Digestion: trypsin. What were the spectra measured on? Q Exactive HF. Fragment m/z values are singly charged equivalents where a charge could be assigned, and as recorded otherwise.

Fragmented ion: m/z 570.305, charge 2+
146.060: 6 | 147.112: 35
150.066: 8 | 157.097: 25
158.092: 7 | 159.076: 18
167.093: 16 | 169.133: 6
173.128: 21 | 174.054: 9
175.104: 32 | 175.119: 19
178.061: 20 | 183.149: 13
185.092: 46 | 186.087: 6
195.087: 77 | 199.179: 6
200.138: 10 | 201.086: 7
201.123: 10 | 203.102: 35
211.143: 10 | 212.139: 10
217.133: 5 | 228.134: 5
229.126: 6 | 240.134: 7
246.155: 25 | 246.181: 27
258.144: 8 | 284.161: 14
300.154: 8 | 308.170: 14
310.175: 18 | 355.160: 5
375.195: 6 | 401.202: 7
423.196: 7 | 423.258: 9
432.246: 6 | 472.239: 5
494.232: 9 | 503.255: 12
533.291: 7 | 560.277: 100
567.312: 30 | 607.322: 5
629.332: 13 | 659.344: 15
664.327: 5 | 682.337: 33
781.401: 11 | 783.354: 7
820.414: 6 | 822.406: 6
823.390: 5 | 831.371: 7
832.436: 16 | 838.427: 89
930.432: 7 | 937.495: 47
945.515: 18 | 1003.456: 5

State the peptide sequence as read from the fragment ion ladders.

Precursor (2+) at m/z 570.305: neutral mass 1138.595 Da.

The y-ion series, read from the C-terminus, with a start of 19.018 (water plus a proton):
y1 147.112: +128.094 = K
y2 246.181: +99.069 = V
y? 432.246: +186.065 = a mass that would fit W, or A + D, or E + G
y? 533.291: +101.045 = T
y? 832.436: +299.145 = a mass that would fit L/I + W
y? 945.515: +113.079 = L/I
From the final y ion to the whole peptide (MH+): 194.09 = a mass that would fit G + H, or P + P

b series, N-terminal end first, starting from the mass of a proton (1.007):
b2 195.087: +194.080 = a mass that would fit G + H
b3 308.170: +113.083 = L/I
b4 423.196: +115.026 = D
b5 494.232: +71.036 = A
b6 607.322: +113.090 = L/I

These steps get as far as {194.080}LDALT{186.065}VK, leaving the gaps open. Leu and Ile weigh the same, so both are written L.

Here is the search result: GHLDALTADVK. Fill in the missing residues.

GH weighs 194.080, for the gap of 194.080.
AD weighs 186.064, for the gap of 186.065.
Total: 1138.598 Da calculated, 1138.595 Da from the precursor.

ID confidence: 95%
Identified fragments: 147.112 is y1, 246.181 is y2, 432.246 is y4, 533.291 is y5, 832.436 is y8, 945.515 is y9, 195.087 is b2, 308.170 is b3, 423.196 is b4, 494.232 is b5, 607.322 is b6, 258.144 is y5-H2O^2+, 167.093 is a2, 300.154 is int LDA, 401.202 is int DALT
Probably mixed in: TTVGVDGSLYK, 2+, precursor 570.30. Ions: 203.102 is b2, 310.175 is y2, 423.258 is y3, 567.312 is y5, 682.337 is y6, 781.401 is y7, 838.427 is y8, 937.495 is y9